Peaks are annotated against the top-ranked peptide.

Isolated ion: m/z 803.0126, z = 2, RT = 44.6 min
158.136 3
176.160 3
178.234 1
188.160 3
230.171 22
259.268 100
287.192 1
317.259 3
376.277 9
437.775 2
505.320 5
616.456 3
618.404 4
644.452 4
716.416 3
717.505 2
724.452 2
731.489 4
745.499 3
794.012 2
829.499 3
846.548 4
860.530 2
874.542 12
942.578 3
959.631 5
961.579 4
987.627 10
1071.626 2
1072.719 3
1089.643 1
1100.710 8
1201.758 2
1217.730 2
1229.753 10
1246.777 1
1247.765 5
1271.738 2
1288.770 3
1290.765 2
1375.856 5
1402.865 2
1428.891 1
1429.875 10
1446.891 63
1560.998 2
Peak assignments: 376.277 [y1 +K(+229.16)]; 505.320 [y2 +E]; 618.404 [y3 +L]; 731.489 [y4 +L]; 860.530 [y5 +E]; 961.579 [y6 +T]; 287.192 [b1 +(+229.16)-G]; 644.452 [b2 +K(+229.16)]; 745.499 [b3 +T]; 874.542 [b4 +E]; 437.775 [b4++]; 987.627 [b5 +L]; 1100.710 [b6 +L]; 1229.753 [b7 +E]; 616.456 [a2]; 717.505 [a3]; 846.548 [a4]; 959.631 [a5]; 1072.719 [a6]; 1201.758 [a7]; 794.012 [parent-H2O++]; 230.171 [cleaved tag]
Likeliest peptide: (+229.16)-GK(+229.16)TELLEK(+229.16) (prob. 99%)
Chemical formula: C64[13C]12H132N13[15N]3O20
Error: -0.7 ppm
Matched intensity: 35%
Bond coverage: 7 of 7
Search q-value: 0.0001
Organism: Bacillus subtilis
Order not fixed by the main ion series: none

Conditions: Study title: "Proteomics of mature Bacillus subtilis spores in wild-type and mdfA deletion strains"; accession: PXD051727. Sample source (organism): Bacillus subtilis PY79. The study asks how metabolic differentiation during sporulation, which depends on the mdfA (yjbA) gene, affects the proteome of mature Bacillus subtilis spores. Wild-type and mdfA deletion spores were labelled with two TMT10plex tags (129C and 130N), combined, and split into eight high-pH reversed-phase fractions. Sample details: strain: PY79; material: mature spores; extract: high pH reversed-phase peptide fraction; fraction: 5. Peptides were generated by digestion with trypsin. MS instrument: Orbitrap Fusion.